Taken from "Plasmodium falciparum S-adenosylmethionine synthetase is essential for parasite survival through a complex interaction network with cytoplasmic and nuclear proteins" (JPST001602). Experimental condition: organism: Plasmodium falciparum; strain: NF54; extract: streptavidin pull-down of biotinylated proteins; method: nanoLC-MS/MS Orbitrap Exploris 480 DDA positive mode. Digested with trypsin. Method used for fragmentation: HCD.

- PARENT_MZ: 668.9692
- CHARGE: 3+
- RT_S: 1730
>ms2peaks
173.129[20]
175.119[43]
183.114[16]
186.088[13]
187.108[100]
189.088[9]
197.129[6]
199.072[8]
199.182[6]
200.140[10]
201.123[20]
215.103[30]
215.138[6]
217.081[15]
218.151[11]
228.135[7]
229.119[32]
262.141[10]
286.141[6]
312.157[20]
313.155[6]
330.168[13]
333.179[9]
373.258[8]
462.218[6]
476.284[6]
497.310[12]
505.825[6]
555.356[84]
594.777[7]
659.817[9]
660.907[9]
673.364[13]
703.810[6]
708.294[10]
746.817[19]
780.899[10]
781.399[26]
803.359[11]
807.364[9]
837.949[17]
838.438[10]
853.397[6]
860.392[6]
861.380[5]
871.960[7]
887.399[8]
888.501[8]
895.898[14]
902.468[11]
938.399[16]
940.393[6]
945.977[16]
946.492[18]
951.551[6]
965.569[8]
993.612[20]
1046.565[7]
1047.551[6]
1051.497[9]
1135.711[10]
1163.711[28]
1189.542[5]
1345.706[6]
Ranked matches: {"DVANLSGC[+57.0215]HIMVMDEADK": "confident"}
Intensity explained: 29%; Cleavages seen: 12 of 17; Measured neutral mass: 2003.886 Da; Order not fixed by the main ion series: D1-V2, S6-C8, M13-D14, D17-K18
Fragment matches: 187.108 = a2, 215.103 = b2, 746.817 = y13++, 938.399 = y8, 895.898 = y16++, 803.359 = y14++, 708.294 = y6, 262.141 = y2, 1051.497 = y9, 333.179 = y3, 807.364 = y7, 887.399 = y16-NH3++, 594.777 = y10++, 286.141 = b3, 860.392 = y15++, 462.218 = y4